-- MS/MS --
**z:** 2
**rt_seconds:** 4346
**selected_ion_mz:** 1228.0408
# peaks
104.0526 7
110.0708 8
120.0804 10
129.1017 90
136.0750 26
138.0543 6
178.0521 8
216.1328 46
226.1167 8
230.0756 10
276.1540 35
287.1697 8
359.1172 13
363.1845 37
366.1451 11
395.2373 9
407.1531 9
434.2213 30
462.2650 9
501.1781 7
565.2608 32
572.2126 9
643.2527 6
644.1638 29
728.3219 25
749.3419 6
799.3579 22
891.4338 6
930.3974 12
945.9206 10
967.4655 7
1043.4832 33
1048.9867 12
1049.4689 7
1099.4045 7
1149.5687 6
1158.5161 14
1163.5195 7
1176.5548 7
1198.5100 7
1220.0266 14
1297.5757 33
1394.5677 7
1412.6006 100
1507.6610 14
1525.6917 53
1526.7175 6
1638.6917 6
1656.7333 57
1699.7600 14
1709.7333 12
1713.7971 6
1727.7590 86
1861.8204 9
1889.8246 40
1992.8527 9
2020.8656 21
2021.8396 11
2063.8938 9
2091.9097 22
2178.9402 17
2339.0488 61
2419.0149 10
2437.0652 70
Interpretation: DNEYGYSNRVVDLMAYMASKE
Probability correct: 0.90
Elemental formula: C105H159N27O37S2
Calculated mass: 2454.0832 Da
Explained intensity: 60%
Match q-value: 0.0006
Measured neutral mass: 2454.067 Da
Matched peaks: 104.0526 immonium M | 136.0750 immonium Y | 216.1328 internal-SK | 230.0756 b2 | 276.1540 y2 | 287.1697 internal-ASK | 359.1172 b3 | 363.1845 y3 | 366.1451 internal-MAY | 407.1531 internal-NEY | 434.2213 y4 | 565.2608 y5 | 728.3219 y6 | 799.3579 y7 | 930.3974 y8 | 945.9206 b16++ | 967.4655 y17++ | 1043.4832 y9 | 1048.9867 y18++ | 1158.5161 y10 | 1198.5100 b10 | 1297.5757 b11 | 1394.5677 b12-H2O | 1412.6006 b12 | 1507.6610 b13-H2O | 1525.6917 b13 | 1638.6917 b14-H2O | 1656.7333 b14 | 1699.7600 a15 | 1709.7333 b15-H2O | 1713.7971 y15 | 1727.7590 b15 | 2021.8396 b17

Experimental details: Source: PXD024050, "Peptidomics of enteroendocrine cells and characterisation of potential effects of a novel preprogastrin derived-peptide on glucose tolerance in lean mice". The sample material stems from Mus musculus. These peptides were analyzed without prior protease digestion. Source instrument: Q Exactive.